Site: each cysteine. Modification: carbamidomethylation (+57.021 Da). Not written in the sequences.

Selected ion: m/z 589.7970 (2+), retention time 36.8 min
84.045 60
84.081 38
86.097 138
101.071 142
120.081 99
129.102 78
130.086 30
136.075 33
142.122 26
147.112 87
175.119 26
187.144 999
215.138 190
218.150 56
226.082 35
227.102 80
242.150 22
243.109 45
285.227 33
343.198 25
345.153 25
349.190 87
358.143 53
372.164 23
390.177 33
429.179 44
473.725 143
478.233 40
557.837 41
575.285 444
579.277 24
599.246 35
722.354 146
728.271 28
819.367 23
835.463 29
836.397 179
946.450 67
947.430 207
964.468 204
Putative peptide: TIQNFPEMAK - high
Monoisotopic mass: 1177.5801 Da
Error: -0.6 ppm
Bond coverage: 8 of 9
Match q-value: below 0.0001
Protein: Protein arginine methyltransferase NDUFAF7 (SMACR_02243, A0A8S8ZHP6)
Protein positions: 172-181
Organism: Sordaria macrospora
Observed mass: 1177.579 Da
Residues whose order the peaks leave open: T1-I2
Ions assigned:
a(2): 187.144
y(5): 575.285
y(8)-NH3: 947.430
b(2): 215.138
y(7): 836.397
y(6): 722.354
y(8)-H2O^2: 473.725
immonium Q: 101.071
immonium L/I: 86.097
immonium F: 120.081
y(3): 349.190
y(1): 147.112
PE internal: 227.102
y(1)-H2O: 129.102
y(8)-H2O: 946.450
immonium E-H2O: 84.045
y(2): 218.150
PEM internal: 358.143
QN internal: 243.109
PEMA internal: 429.179
y(4): 478.233
immonium K-NH3: 84.081
QNF internal: 390.177
y(1)-NH3: 130.086
b(3): 343.198
y(7)-NH3: 819.367
IQ internal: 242.150

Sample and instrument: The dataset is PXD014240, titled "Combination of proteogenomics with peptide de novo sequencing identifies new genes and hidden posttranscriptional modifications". Sample species: Sordaria macrospora. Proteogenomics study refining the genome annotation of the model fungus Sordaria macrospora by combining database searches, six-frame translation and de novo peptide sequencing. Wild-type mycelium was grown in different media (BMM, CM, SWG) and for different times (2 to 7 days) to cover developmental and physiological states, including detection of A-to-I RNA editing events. The sample: strain: R19027 (wild type); genotype: wild type; genome: PRJNA391581; material: mycelium; time: 7 days; medium: BMM liquid medium; method: trypsin digestion, pH 8. Enzyme used for proteolysis: trypsin.